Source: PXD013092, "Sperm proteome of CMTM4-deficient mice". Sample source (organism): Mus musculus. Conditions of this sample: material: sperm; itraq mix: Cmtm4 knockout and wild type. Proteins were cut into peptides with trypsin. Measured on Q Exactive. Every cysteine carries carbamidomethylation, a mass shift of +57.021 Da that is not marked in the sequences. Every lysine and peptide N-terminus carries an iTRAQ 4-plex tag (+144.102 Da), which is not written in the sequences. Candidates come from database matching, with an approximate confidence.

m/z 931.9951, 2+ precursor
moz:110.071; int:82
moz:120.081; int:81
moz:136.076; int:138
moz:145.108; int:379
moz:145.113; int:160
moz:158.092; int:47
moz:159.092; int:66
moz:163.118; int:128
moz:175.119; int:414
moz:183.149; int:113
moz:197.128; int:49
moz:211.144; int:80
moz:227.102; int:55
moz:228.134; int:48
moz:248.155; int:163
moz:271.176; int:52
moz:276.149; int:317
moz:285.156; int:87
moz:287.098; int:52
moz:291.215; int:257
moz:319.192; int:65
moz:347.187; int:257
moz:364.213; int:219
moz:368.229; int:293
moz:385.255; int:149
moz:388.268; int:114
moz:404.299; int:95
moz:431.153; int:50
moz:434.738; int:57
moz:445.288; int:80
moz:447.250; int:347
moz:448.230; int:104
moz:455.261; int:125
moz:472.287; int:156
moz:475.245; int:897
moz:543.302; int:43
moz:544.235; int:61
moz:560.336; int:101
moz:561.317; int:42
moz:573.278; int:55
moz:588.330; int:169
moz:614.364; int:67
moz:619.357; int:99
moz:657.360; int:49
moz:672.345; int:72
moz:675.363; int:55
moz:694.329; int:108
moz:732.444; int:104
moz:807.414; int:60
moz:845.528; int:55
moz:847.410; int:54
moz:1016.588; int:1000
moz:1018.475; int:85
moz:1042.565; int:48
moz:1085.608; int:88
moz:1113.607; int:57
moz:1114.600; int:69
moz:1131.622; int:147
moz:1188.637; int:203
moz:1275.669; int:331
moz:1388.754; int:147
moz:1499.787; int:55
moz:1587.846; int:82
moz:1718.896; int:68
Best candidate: MAQLSGN[Deamidated]GNILFSPIR, confident, 99%
Elemental formula: C79[13C]3H135N22[15N]O24S; Explained intensity: 73%; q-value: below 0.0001; Protein's organism: Mus musculus; Measured neutral mass: 1861.976 Da; Residues the ladder does not order: G8-N9, P14-I15
Peak annotations: 120.081 is immonium F | 145.108 is whole tag | 158.092 is y1-NH3 | 175.119 is y1 | 183.149 is int(PI-CO) | 211.144 is int(PI) | 228.134 is int(NI) | 248.155 is a1 | 271.176 is y2-NH3 | 276.149 is b1 | 285.156 is int(GNI) | 287.098 is int(N[Deamidated]GN) | 319.192 is a2 | 347.187 is b2 | 368.229 is y3-NH3 | 385.255 is y3 | 447.250 is a3 | 455.261 is y4-NH3 | 472.287 is y4 | 475.245 is b3 | 560.336 is a4 | 588.330 is b4 | 619.357 is y5 | 675.363 is b5 | 732.444 is y6 | 845.528 is y7 | 847.410 is b7 | 1016.588 is y9 | 1018.475 is b9 | 1113.607 is y10-H2O | 1131.622 is y10 | 1188.637 is y11 | 1275.669 is y12 | 1388.754 is y13 | 1499.787 is y14-NH3 | 1587.846 is y15